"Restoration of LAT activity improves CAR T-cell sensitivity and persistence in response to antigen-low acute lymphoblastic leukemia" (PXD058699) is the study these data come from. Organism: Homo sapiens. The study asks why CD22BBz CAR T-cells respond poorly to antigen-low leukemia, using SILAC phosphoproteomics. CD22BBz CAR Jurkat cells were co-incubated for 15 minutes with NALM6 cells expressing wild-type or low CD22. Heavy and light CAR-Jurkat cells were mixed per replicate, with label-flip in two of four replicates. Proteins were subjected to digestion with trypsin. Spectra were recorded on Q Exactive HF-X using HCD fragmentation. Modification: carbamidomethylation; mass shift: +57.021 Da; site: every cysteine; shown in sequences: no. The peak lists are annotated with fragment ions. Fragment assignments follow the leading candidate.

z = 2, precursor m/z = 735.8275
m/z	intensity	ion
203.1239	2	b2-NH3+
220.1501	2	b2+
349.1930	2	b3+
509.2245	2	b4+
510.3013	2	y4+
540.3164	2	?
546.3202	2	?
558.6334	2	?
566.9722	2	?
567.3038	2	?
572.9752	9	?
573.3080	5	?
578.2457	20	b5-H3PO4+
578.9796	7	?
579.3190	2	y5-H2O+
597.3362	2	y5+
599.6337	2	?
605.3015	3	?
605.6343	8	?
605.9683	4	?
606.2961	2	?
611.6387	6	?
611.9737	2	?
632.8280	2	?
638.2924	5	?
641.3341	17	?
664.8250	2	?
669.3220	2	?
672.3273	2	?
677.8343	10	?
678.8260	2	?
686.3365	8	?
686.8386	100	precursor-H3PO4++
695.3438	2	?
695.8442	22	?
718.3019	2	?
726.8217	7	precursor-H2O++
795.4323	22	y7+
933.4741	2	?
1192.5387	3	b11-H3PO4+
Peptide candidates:
- GR[+6.0201]ECS[+79.9663]PTSSLER[+6.0201]: high, 99%
PTMs: a heavy SILAC label on R2, phosphorylation on S5 and a heavy SILAC label on R12
Bonds covered: 6 of 11
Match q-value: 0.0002
Protein match: PHD and RING finger domain-containing protein 1 (PHRF1, Q9P1Y6)
Residues: 1120-1131
Taxon: Homo sapiens
Precursor neutral mass: 1469.640 Da